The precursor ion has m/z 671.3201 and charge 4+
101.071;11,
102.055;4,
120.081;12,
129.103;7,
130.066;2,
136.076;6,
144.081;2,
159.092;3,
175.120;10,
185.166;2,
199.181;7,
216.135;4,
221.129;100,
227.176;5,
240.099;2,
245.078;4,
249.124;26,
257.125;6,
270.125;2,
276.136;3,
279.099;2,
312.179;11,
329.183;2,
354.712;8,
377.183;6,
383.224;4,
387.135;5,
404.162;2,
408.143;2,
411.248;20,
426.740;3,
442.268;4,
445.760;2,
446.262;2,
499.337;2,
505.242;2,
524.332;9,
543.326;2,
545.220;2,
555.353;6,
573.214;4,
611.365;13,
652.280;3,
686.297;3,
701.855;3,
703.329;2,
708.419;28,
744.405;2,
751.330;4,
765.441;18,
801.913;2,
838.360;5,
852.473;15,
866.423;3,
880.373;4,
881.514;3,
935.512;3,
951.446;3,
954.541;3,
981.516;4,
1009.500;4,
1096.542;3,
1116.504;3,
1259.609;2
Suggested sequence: TFQQM(ox)WISKQEYDESGPSIVHR (99%)
Elemental formula: C118H176N32O38S
Monoisotopic mass: 2681.2544 Da
Mass error: -1.2 ppm
Intensity explained: 80%
Bond coverage: 17 of 21
Precursor neutral mass: 2681.251 Da
Residues whose order the peaks leave open: T1-F2, S8-E11
Peak labels:
| m/z | ion |
|---|---|
| 101.071 | imm. Q |
| 102.055 | imm. E |
| 120.081 | imm. F |
| 136.076 | imm. Y |
| 159.092 | imm. W |
| 175.120 | y1 |
| 216.135 | int(SK) |
| 221.129 | a2 |
| 245.078 | int(DE) |
| 249.124 | b2 |
| 257.125 | int(QQ) |
| 276.136 | int(FQ) |
| 279.099 | int(YD) |
| 312.179 | y2 |
| 354.712 | y6 2+ |
| 377.183 | b3 |
| 383.224 | y7 2+ |
| 404.162 | int(QQM(ox)) |
| 408.143 | int(EYD) |
| 411.248 | y3 |
| 426.740 | y8 2+ |
| 505.242 | b4 |
| 524.332 | y4 |
| 611.365 | y5 |
| 652.280 | b5 |
| 703.329 | b11-H2O 2+ |
| 708.419 | y6 |
| 765.441 | y7 |
| 838.360 | b6 |
| 852.473 | y8 |
| 866.423 | y15 2+ |
| 951.446 | b7 |
| 981.516 | y9 |
| 1096.542 | y10 |
| 1259.609 | y11 |

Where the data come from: This sample is of Homo sapiens origin. Experimental condition: clinical group: histologically normal; time: adult; material: B cells; extract: basic reversed-phase peptide fractionation; method: basic reversed-phase fractionation, LTQ Orbitrap Velos; fraction: 10. Fragment ions were generated by HCD.